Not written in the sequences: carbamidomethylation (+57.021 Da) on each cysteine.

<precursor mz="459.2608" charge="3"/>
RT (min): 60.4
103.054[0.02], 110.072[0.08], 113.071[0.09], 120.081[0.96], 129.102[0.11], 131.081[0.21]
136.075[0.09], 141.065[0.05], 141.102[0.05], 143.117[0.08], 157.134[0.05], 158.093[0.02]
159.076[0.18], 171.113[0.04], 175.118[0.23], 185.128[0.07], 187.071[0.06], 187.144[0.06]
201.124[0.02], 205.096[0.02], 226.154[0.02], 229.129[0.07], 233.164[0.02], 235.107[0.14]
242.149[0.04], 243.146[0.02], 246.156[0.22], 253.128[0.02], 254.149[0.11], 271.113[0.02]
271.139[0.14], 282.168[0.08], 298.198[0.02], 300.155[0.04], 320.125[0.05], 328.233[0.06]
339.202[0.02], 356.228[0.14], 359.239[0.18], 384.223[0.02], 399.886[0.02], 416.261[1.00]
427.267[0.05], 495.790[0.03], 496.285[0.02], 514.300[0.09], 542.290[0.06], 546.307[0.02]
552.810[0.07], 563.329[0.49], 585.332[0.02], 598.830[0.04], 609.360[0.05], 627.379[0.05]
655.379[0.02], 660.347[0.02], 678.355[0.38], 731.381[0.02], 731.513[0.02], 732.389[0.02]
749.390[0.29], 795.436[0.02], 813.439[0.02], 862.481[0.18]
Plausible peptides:
  GTIK[GG]LADFGLAR (prob. 99%)
Theoretical neutral mass: 1374.7619 Da
Precursor error: -1.0 ppm
Bonds covered: 10 of 11
Neutral mass: 1374.761 Da
Order not shown by the fragments: G1-T2
What each peak is: 120.08 immonium F | 131.08 a(2) | 141.07 b(2)-H2O | 143.12 int(GL-CO) | 157.13 int(LA-CO) | 158.09 y(1)-NH3 | 159.08 b(2) | 171.11 int(GL) | 175.12 y(1) | 185.13 int(LA) | 187.07 int(AD) | 205.10 int(FG) | 229.13 y(2)-NH3 | 242.15 int(GLA) | 246.16 y(2) | 254.15 b(3)-H2O | 282.17 y(5)^2 | 300.16 int(LAD) | 320.13 int(DFG) | 328.23 int(IK[GG]-CO) | 356.23 int(IK[GG]) | 359.24 y(3) | 416.26 y(4) | 427.27 int(K[GG]LA) | 496.29 b(4)-H2O | 514.30 b(4) | 542.29 int(K[GG]LAD) | 546.31 y(5)-NH3 | 552.81 y(9)^2 | 563.33 y(5) | 627.38 b(5) | 660.35 y(6)-H2O | 678.36 y(6) | 731.38 y(7)-H2O | 749.39 y(7) | 795.44 b(7)-H2O | 813.44 b(7) | 862.48 y(8)

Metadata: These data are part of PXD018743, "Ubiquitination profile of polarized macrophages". organism=Mus musculus. Recorded for this sample: material: macrophages; treatment: lipopolysaccharide; extract: K-ε-GG ubiquitin remnant peptide enrichment. The sample was digested using trypsin. Fragmentation by HCD; spectra measured on Q Exactive.